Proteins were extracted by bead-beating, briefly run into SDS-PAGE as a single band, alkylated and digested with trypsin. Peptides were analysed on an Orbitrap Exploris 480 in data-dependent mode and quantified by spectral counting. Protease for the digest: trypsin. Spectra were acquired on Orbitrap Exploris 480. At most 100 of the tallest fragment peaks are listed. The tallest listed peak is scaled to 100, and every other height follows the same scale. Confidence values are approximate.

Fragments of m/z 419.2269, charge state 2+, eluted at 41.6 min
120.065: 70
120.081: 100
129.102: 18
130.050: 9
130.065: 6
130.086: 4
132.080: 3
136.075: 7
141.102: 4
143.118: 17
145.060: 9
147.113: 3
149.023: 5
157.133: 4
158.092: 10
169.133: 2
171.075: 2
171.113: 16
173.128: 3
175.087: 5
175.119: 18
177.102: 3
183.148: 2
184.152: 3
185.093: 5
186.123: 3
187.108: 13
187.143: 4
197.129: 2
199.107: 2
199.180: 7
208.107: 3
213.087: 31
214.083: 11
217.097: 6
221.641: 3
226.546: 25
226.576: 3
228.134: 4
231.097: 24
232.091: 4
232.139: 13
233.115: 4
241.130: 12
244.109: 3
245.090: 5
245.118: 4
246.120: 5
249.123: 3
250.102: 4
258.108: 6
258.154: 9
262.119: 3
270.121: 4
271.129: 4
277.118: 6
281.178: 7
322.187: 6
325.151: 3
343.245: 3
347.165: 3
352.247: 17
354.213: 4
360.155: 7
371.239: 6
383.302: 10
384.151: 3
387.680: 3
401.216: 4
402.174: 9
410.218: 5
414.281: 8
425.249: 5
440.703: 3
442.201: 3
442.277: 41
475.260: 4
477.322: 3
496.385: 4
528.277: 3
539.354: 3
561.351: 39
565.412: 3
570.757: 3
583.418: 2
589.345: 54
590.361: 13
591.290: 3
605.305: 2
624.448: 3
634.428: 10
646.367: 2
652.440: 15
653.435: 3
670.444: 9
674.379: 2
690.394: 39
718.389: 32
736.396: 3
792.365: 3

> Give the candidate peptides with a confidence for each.
- TRLAFET (confidence 0.95)

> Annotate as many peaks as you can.
m/z 120.081: F immonium
m/z 120.065: y_1
m/z 589.345: b_5
m/z 442.277: b_4
m/z 690.394: a_6
m/z 561.351: a_5
m/z 718.389: b_6
m/z 231.097: y_2-H2O
m/z 241.130: b_2-NH3
m/z 258.154: b_2
m/z 414.281: a_4
m/z 371.239: b_3
m/z 410.218: precursor-H2O^2
m/z 425.249: b_4-NH3
m/z 354.213: b_3-NH3
m/z 343.245: a_3
m/z 221.641: b_4^2
m/z 736.396: y_6

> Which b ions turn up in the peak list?
b2, b3, b4, b5 and b6.

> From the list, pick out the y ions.
y1 and y6.

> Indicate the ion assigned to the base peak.
The peak at m/z 120.081 comes from F immonium, that is, the immonium ion of phenylalanine.

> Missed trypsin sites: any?
Missed sites: 1, after R2.